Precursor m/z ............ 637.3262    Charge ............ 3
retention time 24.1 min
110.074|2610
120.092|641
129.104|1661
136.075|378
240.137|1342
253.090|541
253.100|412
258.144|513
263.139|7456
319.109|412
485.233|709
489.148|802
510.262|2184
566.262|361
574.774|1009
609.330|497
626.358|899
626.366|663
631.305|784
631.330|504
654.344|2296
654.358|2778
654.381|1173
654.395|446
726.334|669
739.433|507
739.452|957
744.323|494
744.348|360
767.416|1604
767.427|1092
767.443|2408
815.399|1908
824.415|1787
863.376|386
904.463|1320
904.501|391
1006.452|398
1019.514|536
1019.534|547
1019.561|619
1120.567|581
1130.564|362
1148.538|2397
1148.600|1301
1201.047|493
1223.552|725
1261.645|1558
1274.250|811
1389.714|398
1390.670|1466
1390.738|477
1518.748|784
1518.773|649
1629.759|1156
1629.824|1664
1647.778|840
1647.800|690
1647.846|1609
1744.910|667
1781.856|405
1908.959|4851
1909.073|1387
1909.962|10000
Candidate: RPSLAELHDELEKEPF
Est. probability: 0.99
PTMs: none
Precursor mass error: -0.7 ppm
Share of listed intensity explained: 51%
Bonds covered: 9 of 15
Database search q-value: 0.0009
Species: Homo sapiens
Precursor neutral mass: 1908.957 Da
Annotation: precursor = 1909.962; y(2) = 263.139; b(6) = 654.358; immonium H = 110.074; b(7) = 767.443; b(9)^2 = 510.262; b(14)-H2O^2 = 815.399; b(14)^2 = 824.415; b(14)-H2O = 1629.824; b(14) = 1647.846; b(11) = 1261.645; b(12) = 1390.670; y(5)-H2O = 631.305; b(15) = 1744.910; a(6) = 626.366; b(13) = 1518.773; b(9) = 1019.534; b(11)^2 = 631.330; b(8) = 904.501; b(10)-H2O = 1130.564

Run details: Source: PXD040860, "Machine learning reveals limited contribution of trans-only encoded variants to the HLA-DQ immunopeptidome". Sample species: Homo sapiens. Experimental condition: run type: fraction series; strain: IHW09084; material: HLA-homozygous B lymphoblastoid cells; medium: RPMI with 15% fetal bovine serum and sodium pyruvate; extract: HLA-DQ-bound peptides (SPVL3 antibody affinity eluate); fraction: RP-HPLC fraction 23. No enzymatic digestion preceded the measurement of these peptides. Recorded on TripleTOF 5600.